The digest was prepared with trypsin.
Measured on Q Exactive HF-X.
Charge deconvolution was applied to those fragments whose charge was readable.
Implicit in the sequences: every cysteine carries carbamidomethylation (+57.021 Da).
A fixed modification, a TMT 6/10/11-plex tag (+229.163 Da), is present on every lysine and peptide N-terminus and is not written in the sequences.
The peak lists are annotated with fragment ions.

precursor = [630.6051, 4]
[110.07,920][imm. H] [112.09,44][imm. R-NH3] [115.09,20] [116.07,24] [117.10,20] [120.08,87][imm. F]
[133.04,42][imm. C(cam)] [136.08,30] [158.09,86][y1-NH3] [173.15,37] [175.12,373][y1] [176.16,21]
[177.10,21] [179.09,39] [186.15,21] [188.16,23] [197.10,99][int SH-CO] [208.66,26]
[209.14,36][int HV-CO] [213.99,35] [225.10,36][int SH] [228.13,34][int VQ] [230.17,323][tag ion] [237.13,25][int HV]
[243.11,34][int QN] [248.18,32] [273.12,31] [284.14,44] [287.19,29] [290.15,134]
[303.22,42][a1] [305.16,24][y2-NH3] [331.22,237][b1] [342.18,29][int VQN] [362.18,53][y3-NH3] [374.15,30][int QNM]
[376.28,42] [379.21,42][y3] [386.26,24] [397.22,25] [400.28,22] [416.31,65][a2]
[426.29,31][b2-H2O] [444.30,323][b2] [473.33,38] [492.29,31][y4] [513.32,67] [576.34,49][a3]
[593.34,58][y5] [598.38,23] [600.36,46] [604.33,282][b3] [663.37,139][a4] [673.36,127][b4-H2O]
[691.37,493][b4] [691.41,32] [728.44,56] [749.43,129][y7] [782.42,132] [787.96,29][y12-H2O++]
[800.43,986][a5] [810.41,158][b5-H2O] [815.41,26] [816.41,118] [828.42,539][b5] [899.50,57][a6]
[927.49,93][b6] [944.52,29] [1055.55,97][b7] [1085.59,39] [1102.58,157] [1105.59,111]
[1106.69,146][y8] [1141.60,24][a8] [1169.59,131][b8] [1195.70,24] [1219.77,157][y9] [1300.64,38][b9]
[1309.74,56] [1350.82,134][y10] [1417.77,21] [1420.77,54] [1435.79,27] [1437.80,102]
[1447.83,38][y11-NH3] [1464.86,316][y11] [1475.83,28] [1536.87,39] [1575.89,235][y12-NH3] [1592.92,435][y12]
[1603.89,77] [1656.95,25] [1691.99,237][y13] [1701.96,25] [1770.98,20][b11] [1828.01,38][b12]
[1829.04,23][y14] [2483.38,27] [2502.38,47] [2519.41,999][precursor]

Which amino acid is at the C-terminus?
Arginine [R].

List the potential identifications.
TICSHVQNMIKGVTLGFR
Conf.: near certain

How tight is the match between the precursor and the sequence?
The mass error is -0.2 ppm, as the calculated m/z is 630.6052.

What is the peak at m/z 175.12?
m/z 175.12 is labelled y1, which refers to the last residue (R), charge 1+.

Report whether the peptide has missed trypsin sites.
Yes: after K11 (1 in all).

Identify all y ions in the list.
y1, y3, y4, y5, y7, y8, y9, y10, y11, y12, y13 and y14.